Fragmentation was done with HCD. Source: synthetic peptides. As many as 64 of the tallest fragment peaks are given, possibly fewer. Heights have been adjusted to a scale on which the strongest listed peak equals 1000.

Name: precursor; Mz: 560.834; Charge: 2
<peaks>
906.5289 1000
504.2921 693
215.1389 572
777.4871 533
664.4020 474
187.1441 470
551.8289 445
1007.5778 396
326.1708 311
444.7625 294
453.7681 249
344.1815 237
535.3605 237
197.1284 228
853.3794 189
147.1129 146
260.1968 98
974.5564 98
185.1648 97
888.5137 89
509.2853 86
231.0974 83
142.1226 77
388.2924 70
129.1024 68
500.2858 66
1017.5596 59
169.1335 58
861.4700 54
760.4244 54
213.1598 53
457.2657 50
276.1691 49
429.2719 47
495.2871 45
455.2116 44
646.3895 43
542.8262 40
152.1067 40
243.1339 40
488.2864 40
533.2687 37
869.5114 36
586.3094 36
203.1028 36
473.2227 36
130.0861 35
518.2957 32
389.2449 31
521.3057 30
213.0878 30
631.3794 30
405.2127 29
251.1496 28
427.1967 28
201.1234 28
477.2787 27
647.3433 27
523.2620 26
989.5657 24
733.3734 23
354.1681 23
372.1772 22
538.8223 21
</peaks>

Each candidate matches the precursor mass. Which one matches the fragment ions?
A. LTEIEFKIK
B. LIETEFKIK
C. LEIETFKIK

Candidate A. b and y ions matched in the spectrum: 18 for A, 12 for B and 11 for C.

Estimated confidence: very strong
Ion assignments:
* 147.1129 = y1
* 260.1968 = y2
* 388.2924 = y3
* 535.3605 = y4
* 664.4020 = y5
* 777.4871 = y6
* 389.2449 = y6++
* 906.5289 = y7
* 453.7681 = y7++
* 1007.5778 = y8
* 504.2921 = y8++
* 215.1389 = b2
* 344.1815 = b3
* 457.2657 = b4
* 586.3094 = b5
* 733.3734 = b6
* 861.4700 = b7
* 974.5564 = b8
* 129.1024 = y1-H2O
* 130.0861 = y1-NH3
* 646.3895 = y5-H2O
* 888.5137 = y7-H2O
* 444.7625 = y7-H2O++
* 989.5657 = y8-H2O
* 495.2871 = y8-H2O++
* 197.1284 = b2-H2O
* 326.1708 = b3-H2O
* 187.1441 = a2
* 429.2719 = a4
* 551.8289 = p-H2O++
* 203.1028 = internal-TE-CO
* 213.0878 = internal-TE-H2O
* 231.0974 = internal-TE
* 243.1339 = internal-EI
* 276.1691 = internal-FK
* 354.1681 = internal-EIE-H2O
* 372.1772 = internal-EIE
* 405.2127 = internal-EFK
* 473.2227 = internal-TEIE
* 518.2957 = internal-IEFK